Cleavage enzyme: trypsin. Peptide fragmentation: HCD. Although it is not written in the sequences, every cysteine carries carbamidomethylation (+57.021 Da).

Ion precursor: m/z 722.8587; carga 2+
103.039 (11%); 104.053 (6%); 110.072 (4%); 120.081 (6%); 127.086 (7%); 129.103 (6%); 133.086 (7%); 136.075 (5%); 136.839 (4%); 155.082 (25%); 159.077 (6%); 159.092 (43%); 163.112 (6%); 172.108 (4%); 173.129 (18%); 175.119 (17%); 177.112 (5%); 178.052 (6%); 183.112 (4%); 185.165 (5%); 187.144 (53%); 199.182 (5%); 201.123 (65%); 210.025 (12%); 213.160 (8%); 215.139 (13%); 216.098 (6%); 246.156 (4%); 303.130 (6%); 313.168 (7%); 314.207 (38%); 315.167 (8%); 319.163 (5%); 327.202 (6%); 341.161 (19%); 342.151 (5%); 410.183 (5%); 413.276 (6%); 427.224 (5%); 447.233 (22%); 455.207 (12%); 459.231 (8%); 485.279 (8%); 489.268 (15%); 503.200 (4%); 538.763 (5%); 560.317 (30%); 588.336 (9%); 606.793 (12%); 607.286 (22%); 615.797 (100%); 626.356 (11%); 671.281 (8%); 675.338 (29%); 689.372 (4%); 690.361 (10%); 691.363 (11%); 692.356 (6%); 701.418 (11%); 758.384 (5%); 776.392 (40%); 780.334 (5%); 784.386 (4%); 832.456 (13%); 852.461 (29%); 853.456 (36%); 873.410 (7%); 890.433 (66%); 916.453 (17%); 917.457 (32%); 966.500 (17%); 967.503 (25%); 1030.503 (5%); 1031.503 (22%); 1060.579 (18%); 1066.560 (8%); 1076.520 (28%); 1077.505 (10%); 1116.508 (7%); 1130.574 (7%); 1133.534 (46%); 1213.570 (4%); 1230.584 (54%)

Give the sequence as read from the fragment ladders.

The precursor ion (m/z 722.8587, charge 2+) has a neutral mass of 1443.703 Da.

y series | from C-terminus | start H2O + H+ (19.018):
y1 175.119: +156.101 = R
y2 246.156: +71.037 = A
y4 447.233: +201.077 = a mass that would fit N + S
y5 560.317: +113.084 = L/I
y6 675.338: +115.021 = D
y7 776.392: +101.054 = T
y8 890.433: +114.041 = N
y9 1076.520: +186.087 = W
y10 1133.534: +57.014 = G
y11 1230.584: +97.050 = P
From: last y ion; to: whole peptide (MH+); difference: 214.13 = a mass that would fit L/I + T

These steps get as far as <gap 214.13>PGWNTDL<gap 201.077>AR, leaving the gaps open. L is written for L/I.

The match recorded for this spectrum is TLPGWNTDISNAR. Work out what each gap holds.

214.13: TL, 214.132 by calculation
201.077: SN, 201.075 by calculation
Its calculated mass is 1443.711 Da, and the precursor gives 1443.703.

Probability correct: 90%
Identified fragments: 175.119 is y1, 246.156 is y2, 447.233 is y4, 560.317 is y5, 675.338 is y6, 776.392 is y7, 890.433 is y8, 1076.520 is y9, 538.763 is y9^2, 1133.534 is y10, 1230.584 is y11, 615.797 is y11^2, 215.139 is b2, 758.384 is y7-H2O, 873.410 is y8-NH3, 1116.508 is y10-NH3, 1213.570 is y11-NH3, 606.793 is y11-H2O^2, 607.286 is y11-NH3^2, 187.144 is a2, 127.086 is PG-CO internal, 155.082 is PG internal, 173.129 is IS-CO internal, 183.112 is IS-H2O internal, 201.123 is IS internal, 216.098 is NT internal, 315.167 is ISN internal, 341.161 is PGW internal, 455.207 is PGWN internal, 671.281 is PGWNTD internal, 159.092 is immonium W